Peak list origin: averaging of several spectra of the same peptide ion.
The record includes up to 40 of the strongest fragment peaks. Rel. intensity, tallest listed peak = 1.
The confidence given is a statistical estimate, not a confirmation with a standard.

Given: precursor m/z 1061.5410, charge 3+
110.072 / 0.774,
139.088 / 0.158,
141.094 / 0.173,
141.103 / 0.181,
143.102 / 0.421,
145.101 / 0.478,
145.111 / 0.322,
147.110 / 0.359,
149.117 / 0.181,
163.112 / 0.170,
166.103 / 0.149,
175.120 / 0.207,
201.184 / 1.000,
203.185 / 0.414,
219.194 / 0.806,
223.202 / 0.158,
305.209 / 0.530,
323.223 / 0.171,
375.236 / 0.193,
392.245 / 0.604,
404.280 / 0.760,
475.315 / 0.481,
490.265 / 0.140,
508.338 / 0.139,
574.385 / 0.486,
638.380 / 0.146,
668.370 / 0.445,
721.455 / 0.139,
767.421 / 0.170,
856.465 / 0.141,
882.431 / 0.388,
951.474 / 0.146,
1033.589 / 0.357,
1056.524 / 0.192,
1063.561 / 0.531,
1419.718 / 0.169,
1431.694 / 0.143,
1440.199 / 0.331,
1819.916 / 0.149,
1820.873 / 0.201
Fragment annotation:
110.072  H immonium
392.245  b1
305.209  whole tag
668.370  y3
882.431  b12 2+
1056.524  y6
767.421  b4
1419.718  y9
638.380  b3
508.338  y2
Top hit: (itraq8)-SVFELTQQHHHDHLIC(cam)LDC(cam)GK(itraq8) - strong
Molecular formula: C124[13C]14H216N40[15N]2O40S2
Theoretical neutral mass: 3181.6011 Da
Matched intensity: 27%
Taxon: Escherichia coli
Residues the ladder does not order: V2-F3, L5-D12, H13-I15, C16-D18, G20-K21

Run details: Organism: Escherichia coli. Dissociation method: HCD.